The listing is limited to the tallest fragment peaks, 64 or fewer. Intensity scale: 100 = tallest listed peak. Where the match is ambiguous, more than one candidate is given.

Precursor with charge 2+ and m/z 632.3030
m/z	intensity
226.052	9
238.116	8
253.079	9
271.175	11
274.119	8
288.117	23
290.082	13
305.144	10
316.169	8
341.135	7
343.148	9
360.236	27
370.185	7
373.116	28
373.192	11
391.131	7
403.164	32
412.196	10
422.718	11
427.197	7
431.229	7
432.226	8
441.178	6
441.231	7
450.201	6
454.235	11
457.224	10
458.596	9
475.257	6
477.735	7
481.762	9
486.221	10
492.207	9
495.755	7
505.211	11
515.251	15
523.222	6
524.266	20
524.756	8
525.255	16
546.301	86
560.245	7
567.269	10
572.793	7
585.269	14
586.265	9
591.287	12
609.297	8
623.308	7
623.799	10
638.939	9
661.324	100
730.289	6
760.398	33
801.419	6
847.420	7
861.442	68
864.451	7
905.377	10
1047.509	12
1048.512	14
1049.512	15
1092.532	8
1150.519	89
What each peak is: b3 at 274.12; internal GET at 288.12; internal CGE at 290.08; y3 at 360.24; internal CGET at 391.13; b4 at 403.16; y8-17(2+) at 422.72; y8(2+) at 431.23; y4 at 475.26; y9(2+) at 495.76; y10-18(2+) at 515.25; y10(2+) at 524.27; y5 at 546.30; b6-18 at 585.27; precursor-18(2+) at 623.31; precursor-17(2+) at 623.80; y6 at 661.32; y7 at 760.40; y8 at 861.44; y10 at 1047.51; y10 13C at 1048.51; y10 13C2 at 1049.51; y11 at 1150.52
Proposed sequence: LCGETVDADGKR, probability 99%
Modifications: none
Theoretical neutral mass: 1262.5925 Da
Mass error: -0.8 ppm
Intensity explained: 63%
Bonds covered: 9 of 11
From protein: Probable glycine dehydrogenase (decarboxylating) subunit 1 (gcvPA, B8H4V4)
Location: 292-303
Taxon: Caulobacter vibrioides
Neutral mass: 1262.591 Da
Stretches of unproven order: G10-R12

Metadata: The biological source of the sample is Caulobacter vibrioides NA1000. Experimental condition: strain: NA1000; material: whole cells. enzyme=trypsin. The data come from timsTOF Pro.